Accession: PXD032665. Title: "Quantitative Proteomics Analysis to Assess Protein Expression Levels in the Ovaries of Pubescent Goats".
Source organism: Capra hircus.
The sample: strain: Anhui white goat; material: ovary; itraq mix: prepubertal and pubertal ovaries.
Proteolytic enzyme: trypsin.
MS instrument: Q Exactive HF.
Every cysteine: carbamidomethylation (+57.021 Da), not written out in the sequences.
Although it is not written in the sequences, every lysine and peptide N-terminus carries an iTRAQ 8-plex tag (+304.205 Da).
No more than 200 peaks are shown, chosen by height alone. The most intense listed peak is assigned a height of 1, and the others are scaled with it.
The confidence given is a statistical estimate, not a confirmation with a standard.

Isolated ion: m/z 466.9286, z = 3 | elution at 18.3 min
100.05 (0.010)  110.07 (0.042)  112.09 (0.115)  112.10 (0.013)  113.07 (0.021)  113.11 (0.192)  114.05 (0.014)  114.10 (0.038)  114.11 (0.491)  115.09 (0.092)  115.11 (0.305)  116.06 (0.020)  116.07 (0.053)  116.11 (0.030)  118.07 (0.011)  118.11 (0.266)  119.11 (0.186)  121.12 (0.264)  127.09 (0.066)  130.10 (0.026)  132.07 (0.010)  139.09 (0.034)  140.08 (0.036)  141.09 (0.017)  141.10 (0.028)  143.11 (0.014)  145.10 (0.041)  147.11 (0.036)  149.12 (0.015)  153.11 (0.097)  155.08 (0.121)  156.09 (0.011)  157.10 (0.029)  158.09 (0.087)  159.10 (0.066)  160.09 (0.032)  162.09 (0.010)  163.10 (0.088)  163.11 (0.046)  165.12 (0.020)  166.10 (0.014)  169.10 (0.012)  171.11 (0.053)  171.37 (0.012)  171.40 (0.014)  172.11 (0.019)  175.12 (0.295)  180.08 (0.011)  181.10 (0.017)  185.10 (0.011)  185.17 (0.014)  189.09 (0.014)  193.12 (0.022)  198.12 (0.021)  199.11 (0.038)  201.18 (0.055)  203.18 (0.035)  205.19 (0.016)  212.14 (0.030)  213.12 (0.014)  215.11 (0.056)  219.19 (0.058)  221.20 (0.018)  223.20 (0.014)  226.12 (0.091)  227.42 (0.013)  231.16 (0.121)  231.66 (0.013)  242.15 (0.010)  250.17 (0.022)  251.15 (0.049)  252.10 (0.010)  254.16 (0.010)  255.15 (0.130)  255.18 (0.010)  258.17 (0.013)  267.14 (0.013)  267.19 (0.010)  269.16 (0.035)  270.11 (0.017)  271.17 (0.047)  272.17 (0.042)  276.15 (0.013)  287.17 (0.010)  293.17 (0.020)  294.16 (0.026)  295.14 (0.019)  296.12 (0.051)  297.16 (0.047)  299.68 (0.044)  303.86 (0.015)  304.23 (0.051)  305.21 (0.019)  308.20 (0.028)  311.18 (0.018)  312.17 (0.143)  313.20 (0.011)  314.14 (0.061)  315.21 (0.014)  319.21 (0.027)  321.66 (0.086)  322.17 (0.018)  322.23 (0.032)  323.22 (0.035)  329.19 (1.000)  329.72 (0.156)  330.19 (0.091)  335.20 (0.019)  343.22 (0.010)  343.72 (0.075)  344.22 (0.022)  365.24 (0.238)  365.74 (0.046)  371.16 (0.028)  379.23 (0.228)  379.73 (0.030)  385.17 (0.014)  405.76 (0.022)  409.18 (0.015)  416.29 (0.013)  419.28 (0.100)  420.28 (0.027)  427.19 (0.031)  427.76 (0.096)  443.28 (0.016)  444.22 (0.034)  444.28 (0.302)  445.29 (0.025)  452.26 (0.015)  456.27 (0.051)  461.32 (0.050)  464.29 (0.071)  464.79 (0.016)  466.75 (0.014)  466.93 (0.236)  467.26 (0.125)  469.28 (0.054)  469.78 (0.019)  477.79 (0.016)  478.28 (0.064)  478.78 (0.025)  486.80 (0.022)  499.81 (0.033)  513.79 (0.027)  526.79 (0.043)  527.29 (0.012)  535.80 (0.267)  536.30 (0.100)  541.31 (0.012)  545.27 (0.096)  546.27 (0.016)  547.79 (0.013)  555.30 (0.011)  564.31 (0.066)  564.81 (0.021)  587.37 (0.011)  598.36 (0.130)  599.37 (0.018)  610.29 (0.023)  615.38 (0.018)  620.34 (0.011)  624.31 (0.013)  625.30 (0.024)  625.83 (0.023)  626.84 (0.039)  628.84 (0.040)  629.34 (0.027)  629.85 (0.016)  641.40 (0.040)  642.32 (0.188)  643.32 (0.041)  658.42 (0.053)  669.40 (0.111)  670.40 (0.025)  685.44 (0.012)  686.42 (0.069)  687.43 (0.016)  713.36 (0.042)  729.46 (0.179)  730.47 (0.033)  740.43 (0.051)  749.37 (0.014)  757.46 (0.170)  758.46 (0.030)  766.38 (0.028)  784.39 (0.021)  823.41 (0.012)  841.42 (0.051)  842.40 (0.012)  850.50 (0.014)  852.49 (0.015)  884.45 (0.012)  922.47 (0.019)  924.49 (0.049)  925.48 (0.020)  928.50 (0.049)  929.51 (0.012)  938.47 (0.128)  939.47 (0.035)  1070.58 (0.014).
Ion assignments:
112.09: imm. R-NH3
113.11: tag reporter
114.10: tag reporter
114.11: tag reporter
115.11: tag reporter
116.11: tag reporter
118.11: tag reporter
119.11: tag reporter
121.12: tag reporter
127.09: internal PG-CO
141.10: internal AP-CO
155.08: internal PG
156.09: internal PG M+1
158.09: y1-NH3
169.10: internal AP
171.11: internal PT-CO
175.12: y1
181.10: internal PT-H2O
199.11: internal PT
226.12: internal PGA
231.16: b1(2+)
231.66: b1(2+) M+1
254.16: y2-H2O
255.15: y2-NH3
270.11: internal DGP
271.17: b2-NH3(2+)
272.17: y2
296.12: internal PTD-H2O
297.16: internal PGAA
299.68: b3-NH3(2+)
305.21: tag ion
308.20: b3(2+)
311.18: y3-H2O
312.17: y3-NH3
314.14: internal PTD
321.66: y6(2+)
322.17: y6(2+) M+1
329.19: y3
335.20: b4-NH3(2+)
343.72: b4(2+)
344.22: b4(2+) M+1
371.16: internal PTDG
379.23: b5(2+)
379.73: b5(2+) M+1
385.17: internal APTD
427.19: y4-NH3
427.76: b6(2+)
444.22: y4
461.32: b1
466.93: p(3+)
467.26: p(3+) M+1
469.28: b7-H2O(2+)
469.78: b7-H2O(2+) M+1
478.28: b7(2+)
478.78: b7(2+) M+1
526.79: b8-H2O(2+)
527.29: b8-NH3(2+)
535.80: b8(2+)
536.30: b8(2+) M+1
545.27: y5
546.27: y5 M+1
555.30: b9-H2O(2+)
564.31: b9(2+)
564.81: b9(2+) M+1
598.36: b3-NH3
615.38: b3
624.31: y6-H2O
625.30: y6-NH3
642.32: y6
643.32: y6 M+1
658.42: a4
669.40: b4-NH3
670.40: b4-NH3 M+1
686.42: b4
687.43: b4 M+1
713.36: y7
729.46: a5
730.47: a5 M+1
740.43: b5-NH3
757.46: b5
758.46: b5 M+1
766.38: y8-H2O
784.39: y8
823.41: y9-H2O
841.42: y9
938.47: y10
939.47: y10 M+1
1070.58: b8
Match: RPGAAPTDGPR (high)
Modifications: only the fixed ones
Molecular formula: C52[13C]7H99N20[15N]O18
Calculated monoisotopic mass: 1397.7682 Da
Precursor mass error: -3.0 ppm
Share of listed intensity explained: 68%
Cleavages seen: 10 of 10
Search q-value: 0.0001
Neutral mass: 1397.764 Da